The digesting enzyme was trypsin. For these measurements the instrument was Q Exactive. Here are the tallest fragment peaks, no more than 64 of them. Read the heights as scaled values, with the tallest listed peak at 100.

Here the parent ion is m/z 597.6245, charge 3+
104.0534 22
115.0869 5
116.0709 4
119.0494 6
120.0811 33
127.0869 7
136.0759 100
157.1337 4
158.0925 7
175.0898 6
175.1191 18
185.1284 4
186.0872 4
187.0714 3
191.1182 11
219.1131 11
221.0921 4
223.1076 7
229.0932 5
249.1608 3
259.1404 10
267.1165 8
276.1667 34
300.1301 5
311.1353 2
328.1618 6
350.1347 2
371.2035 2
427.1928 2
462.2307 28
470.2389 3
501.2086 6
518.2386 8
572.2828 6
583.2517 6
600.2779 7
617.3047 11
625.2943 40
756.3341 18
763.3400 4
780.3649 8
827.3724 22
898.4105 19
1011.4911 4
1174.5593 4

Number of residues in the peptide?
Residues: 16.

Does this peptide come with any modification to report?
Nope.

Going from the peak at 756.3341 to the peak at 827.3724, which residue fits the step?
The gap is 71.0383, which matches alanine (A), residue mass 71.0371.

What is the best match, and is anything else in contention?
{"FAANNVYLAAMYGETR": "99%"}

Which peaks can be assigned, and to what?
imm. M at 104.05, imm. F at 120.08, imm. Y at 136.08, int LA-CO at 157.13, y1-NH3 at 158.09, y1 at 175.12, int LA at 185.13, int AN at 186.09, int GE at 187.07, a2 at 191.12, b2 at 219.11, int YG at 221.09, y4-NH3(2+) at 223.11, int NN at 229.09, y2-NH3 at 259.14, y2 at 276.17, int ANN at 300.13, int NNV at 328.16, int YGE at 350.13, y4 at 462.23, b5-NH3 at 501.21, b5 at 518.24, b6-NH3 at 600.28, b6 at 617.30, y5 at 625.29, y6 at 756.33, b7-NH3 at 763.34, b7 at 780.36, y7 at 827.37, y8 at 898.41, y9 at 1011.49, y10 at 1174.56

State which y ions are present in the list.
y1, y2, y4, y5, y6, y7, y8, y9 and y10.

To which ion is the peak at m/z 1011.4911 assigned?
The identity of the m/z 1011.4911 peak is y9: the last 9 residues (LAAMYGETR), charge 1+.

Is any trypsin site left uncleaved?
It has none.